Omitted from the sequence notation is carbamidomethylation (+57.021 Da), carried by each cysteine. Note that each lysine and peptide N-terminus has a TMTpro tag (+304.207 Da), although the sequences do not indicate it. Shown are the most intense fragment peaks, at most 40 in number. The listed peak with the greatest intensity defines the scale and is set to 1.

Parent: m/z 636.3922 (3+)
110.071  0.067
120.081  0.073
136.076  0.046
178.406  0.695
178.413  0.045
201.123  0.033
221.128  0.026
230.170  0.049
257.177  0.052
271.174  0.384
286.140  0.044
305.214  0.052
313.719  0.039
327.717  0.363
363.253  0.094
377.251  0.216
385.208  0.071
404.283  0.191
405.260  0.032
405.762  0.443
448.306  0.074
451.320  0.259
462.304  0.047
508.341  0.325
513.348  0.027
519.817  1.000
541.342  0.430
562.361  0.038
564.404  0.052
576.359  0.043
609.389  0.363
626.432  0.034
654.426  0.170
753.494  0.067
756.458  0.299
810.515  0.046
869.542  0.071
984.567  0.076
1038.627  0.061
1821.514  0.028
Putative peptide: VHLVGIDIFTGK
Probability correct: 0.99
Alternative assignments: none close
Mods: only the fixed ones; Calculated mass: 1906.1537 Da; Matched intensity: 80%; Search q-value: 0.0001; Observed mass: 1906.155 Da; Order taken from the database: none
Peaks accounted for: 110.07 H immonium, 120.08 F immonium, 271.17 b2++, 286.14 internal-GID, 305.21 intact tag, 327.72 b3++, 377.25 b4++, 385.21 internal-VGID, 404.28 b1+, 405.76 b5++, 451.32 y1+, 462.30 b6++, 508.34 y2+, 513.35 a2+, 519.82 b7++, 541.34 b2+, 576.36 b8++, 609.39 y3+, 626.43 a3+, 654.43 b3+, 753.49 b4+, 756.46 y4+, 810.52 b5+, 869.54 y5+, 984.57 y6+, 1038.63 b7+

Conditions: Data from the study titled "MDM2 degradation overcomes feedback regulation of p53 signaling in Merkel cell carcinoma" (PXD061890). Derived from Homo sapiens. Cells lysed in 8 M urea/EPPS, reduced (TCEP), alkylated (iodoacetamide), methanol-chloroform precipitated, trypsin digested, TMT labelled and fractionated; analysed on Orbitrap Fusion Lumos. The peptides result from digestion with trypsin. For these measurements the instrument was Orbitrap Fusion Lumos and fragmentation was done by HCD.